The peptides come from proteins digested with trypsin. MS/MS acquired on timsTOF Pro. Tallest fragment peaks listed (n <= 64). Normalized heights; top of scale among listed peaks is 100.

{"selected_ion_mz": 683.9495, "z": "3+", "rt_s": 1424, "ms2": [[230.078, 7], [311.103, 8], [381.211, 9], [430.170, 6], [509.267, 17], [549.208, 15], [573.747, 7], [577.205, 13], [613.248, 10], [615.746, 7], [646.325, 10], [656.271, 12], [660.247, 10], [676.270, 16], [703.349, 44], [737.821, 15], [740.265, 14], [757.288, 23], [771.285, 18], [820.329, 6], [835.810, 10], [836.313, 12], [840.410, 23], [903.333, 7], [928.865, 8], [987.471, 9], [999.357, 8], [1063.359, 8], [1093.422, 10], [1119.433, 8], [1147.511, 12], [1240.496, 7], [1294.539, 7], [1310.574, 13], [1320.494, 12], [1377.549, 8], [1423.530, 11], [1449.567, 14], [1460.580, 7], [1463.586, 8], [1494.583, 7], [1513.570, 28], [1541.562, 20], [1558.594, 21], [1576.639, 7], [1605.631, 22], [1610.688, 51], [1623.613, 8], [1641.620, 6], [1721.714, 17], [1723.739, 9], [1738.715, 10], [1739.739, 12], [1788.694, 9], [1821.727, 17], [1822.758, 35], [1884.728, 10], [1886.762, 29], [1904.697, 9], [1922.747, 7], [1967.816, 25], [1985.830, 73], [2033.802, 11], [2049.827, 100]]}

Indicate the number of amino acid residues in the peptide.
15 amino acid residues.

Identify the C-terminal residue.
That is lysine (K).

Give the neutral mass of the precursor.
2048.827 Da, i.e. (m/z − 1.00728) × 3.

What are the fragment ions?
311.103 → b2
381.211 → y3
430.170 → internal EHY
509.267 → y4
549.208 → a4
577.205 → b4
646.325 → y5
676.270 → b5-CH4SO
703.349 → y6
740.265 → b5
771.285 → b11^2
840.410 → y7
903.333 → b6
987.471 → y8
999.357 → b7-CH4SO
1063.359 → b7
1147.511 → y9
1310.574 → y10
1513.570 → a11
1541.562 → b11
1605.631 → b12-CH4SO
1610.688 → y12
1721.714 → y13-H2O
1739.739 → y13
1822.758 → y14-CH4SO
1886.762 → y14
2049.827 → p

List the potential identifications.
YM(+15.99)EHYYC(+57.02)FHGHQFSK [firm]

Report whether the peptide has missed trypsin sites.
It has none.

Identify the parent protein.
Hemopexin (LOC113108520, A0A6P6Q1X4, Carassius auratus), residues 204 to 218 (other genes whose proteins hold it: 7).